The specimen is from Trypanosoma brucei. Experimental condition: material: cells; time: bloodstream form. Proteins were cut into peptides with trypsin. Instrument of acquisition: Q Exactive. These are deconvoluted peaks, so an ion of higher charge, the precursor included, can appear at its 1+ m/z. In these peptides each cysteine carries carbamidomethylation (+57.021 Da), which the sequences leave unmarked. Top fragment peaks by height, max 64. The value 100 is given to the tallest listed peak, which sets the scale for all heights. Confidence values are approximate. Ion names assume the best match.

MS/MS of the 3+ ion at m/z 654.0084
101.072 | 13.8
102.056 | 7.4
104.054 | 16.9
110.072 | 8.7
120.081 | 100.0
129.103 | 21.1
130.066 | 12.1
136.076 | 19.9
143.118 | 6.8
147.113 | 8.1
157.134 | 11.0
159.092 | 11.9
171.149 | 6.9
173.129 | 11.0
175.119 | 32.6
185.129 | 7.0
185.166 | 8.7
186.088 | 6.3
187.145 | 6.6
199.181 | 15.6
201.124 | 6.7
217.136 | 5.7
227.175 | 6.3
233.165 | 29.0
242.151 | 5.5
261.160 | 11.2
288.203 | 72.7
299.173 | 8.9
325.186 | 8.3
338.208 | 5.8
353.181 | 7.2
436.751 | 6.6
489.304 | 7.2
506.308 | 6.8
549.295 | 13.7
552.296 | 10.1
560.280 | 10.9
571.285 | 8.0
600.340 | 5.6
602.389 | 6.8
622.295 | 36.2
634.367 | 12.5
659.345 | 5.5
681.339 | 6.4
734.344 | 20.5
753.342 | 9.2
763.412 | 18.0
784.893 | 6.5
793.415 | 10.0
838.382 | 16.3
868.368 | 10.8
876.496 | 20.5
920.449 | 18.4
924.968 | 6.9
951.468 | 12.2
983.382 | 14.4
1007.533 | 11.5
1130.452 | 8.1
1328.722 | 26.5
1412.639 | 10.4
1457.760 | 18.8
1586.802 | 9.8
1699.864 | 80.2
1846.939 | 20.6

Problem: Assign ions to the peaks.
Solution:
175.119,y1 +R
288.203,y2 +L
436.751,y7 2+
600.340,y10 2+ +VID
1328.722,y11 +E
1457.760,y12 +E
793.415,y13 2+ +Q
1699.864,y14 +N
1846.939,y15 +F
261.160,b2 +IF
784.893,y13-NH3 2+
233.165,a2
157.134,int AL-CO
185.129,int AL
101.072,immonium Q
102.056,immonium E
120.081,immonium F

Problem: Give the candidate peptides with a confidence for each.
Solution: IFNQEEVIDALREDLR (prob. 99%)

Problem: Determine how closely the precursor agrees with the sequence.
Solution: The error is -1.4 ppm, given a calculated m/z of 654.0093.

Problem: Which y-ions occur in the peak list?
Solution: y1, y2, y7, y10, y11, y12, y13, y14 and y15.

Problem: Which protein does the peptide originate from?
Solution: Paraflagellar rod component Par4, putative (Tb05.45E22.830, Q57Z01), residues 531 to 546.

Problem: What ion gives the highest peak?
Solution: The ion immonium F accounts for m/z 120.081: the immonium ion of phenylalanine.